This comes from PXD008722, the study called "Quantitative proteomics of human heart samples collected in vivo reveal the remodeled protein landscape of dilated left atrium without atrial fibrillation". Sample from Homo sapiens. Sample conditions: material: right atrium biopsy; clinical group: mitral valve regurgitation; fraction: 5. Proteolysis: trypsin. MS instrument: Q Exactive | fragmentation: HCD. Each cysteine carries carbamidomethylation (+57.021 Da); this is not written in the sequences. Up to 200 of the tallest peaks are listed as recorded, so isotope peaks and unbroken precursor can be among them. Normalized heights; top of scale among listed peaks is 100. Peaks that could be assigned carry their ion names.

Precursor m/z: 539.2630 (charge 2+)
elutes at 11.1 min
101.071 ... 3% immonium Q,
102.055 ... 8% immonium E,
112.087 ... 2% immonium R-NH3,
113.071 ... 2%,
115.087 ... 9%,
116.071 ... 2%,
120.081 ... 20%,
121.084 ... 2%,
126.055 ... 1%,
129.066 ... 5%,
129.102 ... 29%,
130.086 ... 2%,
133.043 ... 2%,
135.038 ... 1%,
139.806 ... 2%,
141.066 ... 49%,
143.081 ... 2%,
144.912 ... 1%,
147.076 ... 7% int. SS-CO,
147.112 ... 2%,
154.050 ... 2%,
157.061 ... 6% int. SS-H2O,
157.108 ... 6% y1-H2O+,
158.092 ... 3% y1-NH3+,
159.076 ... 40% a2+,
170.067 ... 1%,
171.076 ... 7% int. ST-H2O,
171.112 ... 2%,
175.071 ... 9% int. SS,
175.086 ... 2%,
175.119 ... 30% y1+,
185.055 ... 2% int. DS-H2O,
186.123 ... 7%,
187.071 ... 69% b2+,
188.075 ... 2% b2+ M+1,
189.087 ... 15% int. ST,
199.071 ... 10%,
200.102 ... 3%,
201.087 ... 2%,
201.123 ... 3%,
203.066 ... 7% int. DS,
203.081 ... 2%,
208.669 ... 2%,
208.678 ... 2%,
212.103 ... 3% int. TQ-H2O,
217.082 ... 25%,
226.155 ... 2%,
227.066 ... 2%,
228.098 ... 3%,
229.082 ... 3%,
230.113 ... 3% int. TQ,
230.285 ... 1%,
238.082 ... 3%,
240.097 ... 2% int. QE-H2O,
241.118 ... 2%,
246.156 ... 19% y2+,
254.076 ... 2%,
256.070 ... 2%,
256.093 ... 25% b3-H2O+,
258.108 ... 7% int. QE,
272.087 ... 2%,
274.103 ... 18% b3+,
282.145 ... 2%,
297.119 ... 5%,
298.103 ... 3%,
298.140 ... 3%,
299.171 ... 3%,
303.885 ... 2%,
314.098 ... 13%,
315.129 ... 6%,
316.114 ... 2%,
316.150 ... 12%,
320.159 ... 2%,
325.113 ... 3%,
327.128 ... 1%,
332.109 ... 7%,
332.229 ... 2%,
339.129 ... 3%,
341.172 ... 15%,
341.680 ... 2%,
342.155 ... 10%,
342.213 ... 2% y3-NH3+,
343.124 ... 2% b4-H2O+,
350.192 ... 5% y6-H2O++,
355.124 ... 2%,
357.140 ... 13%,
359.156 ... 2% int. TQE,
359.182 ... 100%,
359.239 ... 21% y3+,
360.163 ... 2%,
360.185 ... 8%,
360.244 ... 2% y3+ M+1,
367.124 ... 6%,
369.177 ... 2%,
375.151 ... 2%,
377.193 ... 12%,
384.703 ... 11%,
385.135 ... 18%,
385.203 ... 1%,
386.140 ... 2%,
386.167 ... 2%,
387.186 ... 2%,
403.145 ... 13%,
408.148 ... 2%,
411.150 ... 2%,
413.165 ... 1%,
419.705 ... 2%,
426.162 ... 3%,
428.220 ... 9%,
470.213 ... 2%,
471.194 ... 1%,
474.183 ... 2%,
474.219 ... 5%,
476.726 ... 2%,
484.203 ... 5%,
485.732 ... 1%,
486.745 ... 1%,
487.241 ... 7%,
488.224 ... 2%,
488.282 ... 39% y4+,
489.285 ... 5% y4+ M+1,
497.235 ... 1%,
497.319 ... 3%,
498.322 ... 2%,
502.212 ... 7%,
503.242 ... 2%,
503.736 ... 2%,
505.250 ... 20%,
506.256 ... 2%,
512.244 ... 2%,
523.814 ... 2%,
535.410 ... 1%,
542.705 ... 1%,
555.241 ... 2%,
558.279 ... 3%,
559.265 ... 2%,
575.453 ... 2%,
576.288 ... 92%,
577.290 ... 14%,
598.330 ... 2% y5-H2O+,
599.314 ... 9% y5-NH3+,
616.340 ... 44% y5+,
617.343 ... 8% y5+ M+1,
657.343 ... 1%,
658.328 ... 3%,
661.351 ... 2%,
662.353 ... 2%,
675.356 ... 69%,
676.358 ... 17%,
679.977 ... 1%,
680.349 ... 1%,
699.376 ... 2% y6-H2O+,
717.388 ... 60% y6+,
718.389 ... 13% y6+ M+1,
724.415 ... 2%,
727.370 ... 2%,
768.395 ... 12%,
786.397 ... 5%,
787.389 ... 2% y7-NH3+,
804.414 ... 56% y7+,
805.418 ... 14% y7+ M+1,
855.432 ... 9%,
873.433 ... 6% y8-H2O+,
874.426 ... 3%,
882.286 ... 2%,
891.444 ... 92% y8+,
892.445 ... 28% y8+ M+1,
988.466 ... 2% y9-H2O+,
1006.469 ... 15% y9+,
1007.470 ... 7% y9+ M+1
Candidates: {"ADSSTQELAR": "99%"}
Formula: C42H72N14O19
Error: +1.5 ppm
Intensity explained: 46%
Bonds covered: 9 of 9
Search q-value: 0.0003
From protein: Synaptopodin 2-like protein (SYNPO2L, Q9H987)
Residues: 398-407
Neutral mass: 1076.511 Da
Order not shown by the fragments: none